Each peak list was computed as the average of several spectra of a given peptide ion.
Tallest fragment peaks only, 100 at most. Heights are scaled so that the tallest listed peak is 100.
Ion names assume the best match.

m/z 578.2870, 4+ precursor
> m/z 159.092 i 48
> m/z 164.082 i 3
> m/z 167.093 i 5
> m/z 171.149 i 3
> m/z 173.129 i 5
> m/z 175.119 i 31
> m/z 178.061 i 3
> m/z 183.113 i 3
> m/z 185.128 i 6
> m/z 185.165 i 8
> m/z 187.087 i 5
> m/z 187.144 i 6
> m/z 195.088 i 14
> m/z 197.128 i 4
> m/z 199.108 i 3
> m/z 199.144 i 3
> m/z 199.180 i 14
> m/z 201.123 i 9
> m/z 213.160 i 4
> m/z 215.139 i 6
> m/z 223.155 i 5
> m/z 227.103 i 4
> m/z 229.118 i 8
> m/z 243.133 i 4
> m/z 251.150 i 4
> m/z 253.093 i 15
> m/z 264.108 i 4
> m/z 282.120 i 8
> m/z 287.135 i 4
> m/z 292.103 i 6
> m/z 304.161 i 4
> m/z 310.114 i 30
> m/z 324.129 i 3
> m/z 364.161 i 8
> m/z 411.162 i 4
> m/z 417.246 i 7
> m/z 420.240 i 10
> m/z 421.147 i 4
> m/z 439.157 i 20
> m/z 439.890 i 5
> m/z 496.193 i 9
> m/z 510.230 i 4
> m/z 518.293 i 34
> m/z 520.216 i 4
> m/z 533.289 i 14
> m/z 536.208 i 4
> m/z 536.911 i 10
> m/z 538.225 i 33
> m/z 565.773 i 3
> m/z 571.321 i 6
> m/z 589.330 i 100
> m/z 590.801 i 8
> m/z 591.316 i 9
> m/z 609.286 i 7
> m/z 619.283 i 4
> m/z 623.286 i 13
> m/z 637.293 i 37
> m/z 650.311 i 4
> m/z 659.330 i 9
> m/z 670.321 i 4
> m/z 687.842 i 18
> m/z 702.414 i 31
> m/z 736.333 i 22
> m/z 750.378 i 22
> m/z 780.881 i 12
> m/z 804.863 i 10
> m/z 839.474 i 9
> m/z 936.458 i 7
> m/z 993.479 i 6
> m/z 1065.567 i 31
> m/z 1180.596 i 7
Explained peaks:
- 175.119: y1 +R
- 304.161: y2 +E
- 417.246: y3 +L
- 518.293: y4 +T
- 589.330: y5 +A
- 702.414: y6 +I
- 839.474: y7 +H
- 420.240: y7++
- 1065.567: y9 +PE
- 533.289: y9++
- 1180.596: y10 +D
- 590.801: y10++
- 659.330: y11++ +H
- 439.890: y11+++
- 687.842: y12++ +G
- 780.881: y13++ +W
- 310.114: b3 +N[Deamidated]GH
- 439.157: b4 +E
- 538.225: b5 +V
- 637.293: b6 +V
- 750.378: b7 +L
- 936.458: b8 +W
- 993.479: b9 +G
- 565.773: b10++ +H
- 623.286: b11++ +D
- 736.333: b13++ +PE
- 804.863: b14++ +H
- 536.911: b14+++
- 287.135: y2-NH3
- 571.321: y5-H2O
- 292.103: b3-H2O
- 421.147: b4-H2O
- 520.216: b5-H2O
- 619.283: b6-H2O
- 282.120: a3
- 411.162: a4
- 510.230: a5
- 167.093: int. GH-CO
- 171.149: int. VV-CO
- 185.128: int. IA
- 185.165: int. VL-CO
- 187.144: int. TL-CO
- 195.088: int. GH
- 197.128: int. TL-H2O
- 199.108: int. PE-CO
- 199.144: int. VV
- 201.123: int. EV-CO
- 213.160: int. VL
- 215.139: int. TL
- 223.155: int. HI-CO
- 227.103: int. PE
- 229.118: int. EV
- 243.133: int. LE
- 251.150: int. HI
- 253.093: int. HD
- 324.129: int. GHE
- 364.161: int. PEH
- 496.193: int. WGHD
- 159.092: immonium W
Match: N[Deamidated]GHEVVLWGHDPEHIATLER
Estimated probability: 0.99
Modified residues: deamidation on N1 | Molecular formula: C102H152N30O32 | Calculated mass: 2309.1189 Da | Matched intensity: 92% | Protein match: Glycerol-3-phosphate dehydrogenase [NAD(P)+] (gpsA, P0A6S7) | Taxon: Escherichia coli

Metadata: The biological source of the sample is Escherichia coli. Note that fragmentation was by HCD.